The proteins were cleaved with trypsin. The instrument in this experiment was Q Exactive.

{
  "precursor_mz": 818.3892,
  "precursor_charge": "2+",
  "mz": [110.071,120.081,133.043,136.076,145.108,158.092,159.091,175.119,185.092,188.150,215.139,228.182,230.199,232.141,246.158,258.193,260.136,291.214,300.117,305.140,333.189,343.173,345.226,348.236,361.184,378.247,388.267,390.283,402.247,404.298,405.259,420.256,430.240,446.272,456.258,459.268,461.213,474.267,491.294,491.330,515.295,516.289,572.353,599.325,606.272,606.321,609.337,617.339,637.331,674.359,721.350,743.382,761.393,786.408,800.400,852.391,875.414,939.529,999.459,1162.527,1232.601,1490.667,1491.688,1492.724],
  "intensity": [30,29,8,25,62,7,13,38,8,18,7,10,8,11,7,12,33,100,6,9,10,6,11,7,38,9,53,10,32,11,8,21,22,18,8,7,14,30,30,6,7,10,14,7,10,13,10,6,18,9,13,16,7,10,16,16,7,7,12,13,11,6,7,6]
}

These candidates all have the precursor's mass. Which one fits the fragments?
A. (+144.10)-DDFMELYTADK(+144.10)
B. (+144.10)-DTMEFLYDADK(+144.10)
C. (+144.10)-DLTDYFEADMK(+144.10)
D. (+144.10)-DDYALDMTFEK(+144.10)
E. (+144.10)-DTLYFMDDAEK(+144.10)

E, namely (+144.10)-DTLYFMDDAEK(+144.10).

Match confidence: 99%
Peak labels: 120.081 is imm. F, 136.076 is imm. Y, 145.108 is intact tag, 215.139 is int TL, 232.141 is a1, 260.136 is b1, 291.214 is y1, 333.189 is a2, 343.173 is b2-H2O, 361.184 is b2, 402.247 is y2-H2O, 420.256 is y2, 446.272 is a3, 456.258 is b3-H2O, 474.267 is b3, 491.294 is y3, 606.321 is y4, 609.337 is a4, 637.331 is b4, 721.350 is y5, 852.391 is y6, 999.459 is y7, 1162.527 is y8